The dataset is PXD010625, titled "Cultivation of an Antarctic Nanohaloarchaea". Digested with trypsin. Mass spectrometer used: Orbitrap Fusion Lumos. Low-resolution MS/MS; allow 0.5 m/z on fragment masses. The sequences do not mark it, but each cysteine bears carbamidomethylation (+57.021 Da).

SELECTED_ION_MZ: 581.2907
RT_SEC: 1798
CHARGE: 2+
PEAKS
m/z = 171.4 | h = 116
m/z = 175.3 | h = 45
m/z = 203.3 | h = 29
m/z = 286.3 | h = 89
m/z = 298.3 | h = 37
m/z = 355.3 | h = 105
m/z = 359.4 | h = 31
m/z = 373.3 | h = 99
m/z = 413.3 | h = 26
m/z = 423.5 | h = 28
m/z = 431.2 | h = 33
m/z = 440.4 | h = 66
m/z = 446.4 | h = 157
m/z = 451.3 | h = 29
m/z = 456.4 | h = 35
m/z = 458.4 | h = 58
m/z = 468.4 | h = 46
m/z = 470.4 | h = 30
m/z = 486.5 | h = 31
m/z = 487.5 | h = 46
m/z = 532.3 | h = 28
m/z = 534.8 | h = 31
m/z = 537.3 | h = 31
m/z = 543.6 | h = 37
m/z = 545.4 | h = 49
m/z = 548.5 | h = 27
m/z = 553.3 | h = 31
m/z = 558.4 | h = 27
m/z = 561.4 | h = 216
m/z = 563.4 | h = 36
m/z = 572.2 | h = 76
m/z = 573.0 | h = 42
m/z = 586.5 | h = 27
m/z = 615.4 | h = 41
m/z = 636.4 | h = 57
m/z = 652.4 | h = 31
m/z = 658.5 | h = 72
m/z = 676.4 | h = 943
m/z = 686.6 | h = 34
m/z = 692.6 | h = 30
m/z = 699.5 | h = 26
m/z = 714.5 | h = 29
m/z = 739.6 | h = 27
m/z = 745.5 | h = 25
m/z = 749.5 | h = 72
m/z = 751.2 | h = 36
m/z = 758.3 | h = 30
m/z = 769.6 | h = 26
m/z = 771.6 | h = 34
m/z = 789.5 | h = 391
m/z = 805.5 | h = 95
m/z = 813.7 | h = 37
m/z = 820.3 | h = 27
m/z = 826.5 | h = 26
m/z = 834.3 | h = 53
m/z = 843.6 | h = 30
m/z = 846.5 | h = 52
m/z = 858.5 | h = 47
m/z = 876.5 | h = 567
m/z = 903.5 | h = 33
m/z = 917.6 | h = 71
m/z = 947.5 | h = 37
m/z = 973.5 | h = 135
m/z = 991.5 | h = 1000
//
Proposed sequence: GLDSIDDSLAR
Probability correct: 99%
Other candidates: none close
Elemental formula: C47H80N14O20 | Theoretical neutral mass: 1160.5673 Da | Precursor error: -0.4 ppm | Share of listed intensity explained: 70% | Bonds covered: 8 of 10 | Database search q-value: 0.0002 | Observed mass: 1160.567 Da
Interpreted peaks: b(2) at 171.4 | y(1) at 175.3 | b(3) at 286.3 | b(4)-H2O at 355.3 | y(3) at 359.4 | b(4) at 373.3 | y(4) at 446.4 | b(5)-H2O at 468.4 | b(5) at 486.5 | y(5) at 561.4 | y(6)-H2O at 658.5 | y(6) at 676.4 | y(7)-H2O at 771.6 | y(7) at 789.5 | y(8)-H2O at 858.5 | y(8) at 876.5 | y(9)-H2O at 973.5 | y(9) at 991.5